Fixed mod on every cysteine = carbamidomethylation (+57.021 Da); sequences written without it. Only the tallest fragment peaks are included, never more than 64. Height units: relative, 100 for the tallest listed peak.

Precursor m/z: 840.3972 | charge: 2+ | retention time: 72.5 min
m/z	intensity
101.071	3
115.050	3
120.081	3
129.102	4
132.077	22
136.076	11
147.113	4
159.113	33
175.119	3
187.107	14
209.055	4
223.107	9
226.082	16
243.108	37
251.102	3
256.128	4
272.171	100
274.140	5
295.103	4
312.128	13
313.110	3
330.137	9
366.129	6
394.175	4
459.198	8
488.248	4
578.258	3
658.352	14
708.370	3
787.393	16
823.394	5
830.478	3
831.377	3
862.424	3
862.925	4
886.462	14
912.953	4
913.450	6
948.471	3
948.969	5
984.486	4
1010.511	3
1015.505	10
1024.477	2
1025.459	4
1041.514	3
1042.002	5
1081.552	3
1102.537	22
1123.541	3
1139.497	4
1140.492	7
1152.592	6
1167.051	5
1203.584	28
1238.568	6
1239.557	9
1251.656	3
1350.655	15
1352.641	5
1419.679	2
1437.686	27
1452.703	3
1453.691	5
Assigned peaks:
- 101.071: Imm-Q
- 120.081: Imm-F
- 175.119: y1
- 226.082: b2-17
- 243.108: b2
- 272.171: y2
- 312.128: b3-18
- 313.110: b3-17
- 330.137: b3
- 459.198: b4-18
- 488.248: y4
- 578.258: b5
- 658.352: y6
- 787.393: y7
- 886.462: y8
- 1015.505: y9
- 1102.537: y10
- 1203.584: y11
- 1350.655: y12
- 1419.679: y13-18
- 1437.686: y13
Ranked matches:
1. NQSFTSEVEGLTDPR: 99%
Elemental formula: C70H110N20O28
Calculated mass: 1678.7798 Da
Error: +0.0 ppm
Intensity explained: 59%
Cleavages seen: 11 of 14
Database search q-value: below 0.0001
Precursor neutral mass: 1678.780 Da

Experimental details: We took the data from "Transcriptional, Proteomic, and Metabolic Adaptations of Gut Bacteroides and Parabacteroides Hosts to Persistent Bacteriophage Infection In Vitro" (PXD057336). Proteins were digested with trypsin. Spectra from Orbitrap Exploris 480, fragmentation method HCD.